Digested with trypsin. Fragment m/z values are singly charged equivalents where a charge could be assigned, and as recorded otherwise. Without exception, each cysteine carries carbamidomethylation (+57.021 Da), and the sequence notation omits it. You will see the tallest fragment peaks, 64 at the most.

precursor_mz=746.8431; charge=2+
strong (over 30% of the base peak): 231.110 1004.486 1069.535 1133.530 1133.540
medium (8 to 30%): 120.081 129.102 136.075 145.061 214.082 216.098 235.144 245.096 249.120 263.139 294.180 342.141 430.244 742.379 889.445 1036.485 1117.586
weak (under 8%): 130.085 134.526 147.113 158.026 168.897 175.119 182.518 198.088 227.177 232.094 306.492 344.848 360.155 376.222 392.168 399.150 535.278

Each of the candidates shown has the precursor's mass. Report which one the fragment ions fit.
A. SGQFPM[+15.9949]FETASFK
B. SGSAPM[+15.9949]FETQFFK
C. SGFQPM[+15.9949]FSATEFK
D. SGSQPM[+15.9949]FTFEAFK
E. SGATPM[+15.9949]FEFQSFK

D, namely SGSQPM[+15.9949]FTFEAFK. Number of matched b and y ions: 3 for A, 4 for B, 3 for C, 9 for D and 4 for E.

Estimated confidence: 0.99
Marked peaks:
y1 147.113
y2 294.180
y6 742.379
y7 889.445
y8 1036.485
y9 1133.530
b2 145.061
b3 232.094
b4 360.155
y1-H2O 129.102
y1-NH3 130.085
y9-CH4SO 1069.535
b3-H2O 214.082
b4-H2O 342.141
internal PM[+15.9949]F 392.168
Imm-F 120.081